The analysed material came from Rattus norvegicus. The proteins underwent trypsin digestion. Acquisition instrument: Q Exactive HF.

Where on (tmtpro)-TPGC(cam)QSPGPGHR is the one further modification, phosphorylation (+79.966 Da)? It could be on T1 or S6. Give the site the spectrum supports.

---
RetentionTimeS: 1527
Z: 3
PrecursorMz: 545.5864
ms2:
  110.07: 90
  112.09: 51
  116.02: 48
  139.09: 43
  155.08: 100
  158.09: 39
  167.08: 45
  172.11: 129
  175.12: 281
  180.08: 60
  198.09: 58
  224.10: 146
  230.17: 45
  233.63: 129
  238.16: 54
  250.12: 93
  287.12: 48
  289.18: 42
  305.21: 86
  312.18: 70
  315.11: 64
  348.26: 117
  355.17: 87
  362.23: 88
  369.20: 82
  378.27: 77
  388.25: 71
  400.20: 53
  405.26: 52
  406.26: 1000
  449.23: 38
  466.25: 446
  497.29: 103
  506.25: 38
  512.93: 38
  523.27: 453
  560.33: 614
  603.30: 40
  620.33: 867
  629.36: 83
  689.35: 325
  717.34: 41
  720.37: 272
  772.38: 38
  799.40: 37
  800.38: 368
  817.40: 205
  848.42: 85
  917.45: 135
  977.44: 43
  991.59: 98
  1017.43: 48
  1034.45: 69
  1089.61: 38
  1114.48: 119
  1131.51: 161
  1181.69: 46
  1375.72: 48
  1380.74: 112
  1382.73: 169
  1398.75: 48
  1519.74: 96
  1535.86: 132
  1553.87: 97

ion(s): b_1 at 406.26, b_3 at 560.33 and b_4 at 720.37 | fits: S6 | does not fit: T1. S6 carries the modification: (tmtpro)-TPGC(cam)QS(ph)PGPGHR.

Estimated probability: 0.99
Ions assigned: immonium H (110.07), immonium R-NH3 (112.09), internal PG (155.08), y_1-NH3 (158.09), y_1 (175.12), y_4++ (233.63), cleaved tag (305.21), y_2 (312.18), internal PGC(cam) (315.11), y_3 (369.20), a_1 (378.27), b_1 (406.26), y_4-NH3 (449.23), y_4 (466.25), y_5-NH3 (506.25), prec-H3PO4+++ (512.93), y_5 (523.27), b_3 (560.33), y_6-NH3 (603.30), y_6 (620.33), y_7-H3PO4 (689.35), b_4 (720.37), y_8-H3PO4 (817.40), b_5 (848.42), b_6-H3PO4 (917.45), y_9-H3PO4 (977.44), y_10-H3PO4 (1034.45), y_11-H3PO4 (1131.51)